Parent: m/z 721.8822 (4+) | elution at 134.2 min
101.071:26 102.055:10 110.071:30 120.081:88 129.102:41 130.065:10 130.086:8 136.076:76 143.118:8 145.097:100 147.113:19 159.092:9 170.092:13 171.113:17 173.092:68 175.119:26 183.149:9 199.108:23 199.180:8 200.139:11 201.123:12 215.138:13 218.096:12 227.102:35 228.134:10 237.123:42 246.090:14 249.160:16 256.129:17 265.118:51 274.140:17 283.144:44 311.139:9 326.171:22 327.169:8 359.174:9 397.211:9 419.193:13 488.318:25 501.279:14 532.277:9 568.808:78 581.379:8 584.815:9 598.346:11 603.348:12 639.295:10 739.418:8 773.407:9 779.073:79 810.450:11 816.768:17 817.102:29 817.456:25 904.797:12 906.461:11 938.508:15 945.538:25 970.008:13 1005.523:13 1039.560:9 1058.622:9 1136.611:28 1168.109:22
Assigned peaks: y1 175.119, y4 488.318, y5 603.348, y8 945.538, y9 1058.622, y10++ 598.346, y16++ 970.008, y17++ 1005.523, y20++ 1168.109, y20+++ 779.073, y21+++ 816.768, y23+++ 904.797, b2 173.092, b3 274.140, b3-H2O 256.129, b4-H2O 419.193, b5-H2O 532.277, a2 145.097, internal VA-CO 143.118, internal VA 171.113, internal PE-CO 199.108, internal AK 200.139, internal SL 201.123, internal TI 215.138, internal PE 227.102, internal TY-CO 237.123, internal TY 265.118, internal PEV 326.171, internal PEVA 397.211, immonium Q 101.071, immonium E 102.055, immonium H 110.071, immonium Y 136.076, immonium W 159.092, y21+++ 13C 817.102
Peptide call: TATYLPEVAKEQGWDHIQTIDSLLR - probable
Formula: C129H202N34O41; Error: +8.0 ppm; Share of listed intensity explained: 62%; Protein: Nuclear protein AMMECR1 (AMMECR1, Q9Y4X0); Location: 252-276; Neutral mass: 2883.500 Da; Order not fixed by the main ion series: T1-A2, P6-V8, K10-D15, Q18-I20, S22-L24

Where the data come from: Source organism: Homo sapiens. The digest was prepared with trypsin. Method used for fragmentation: HCD.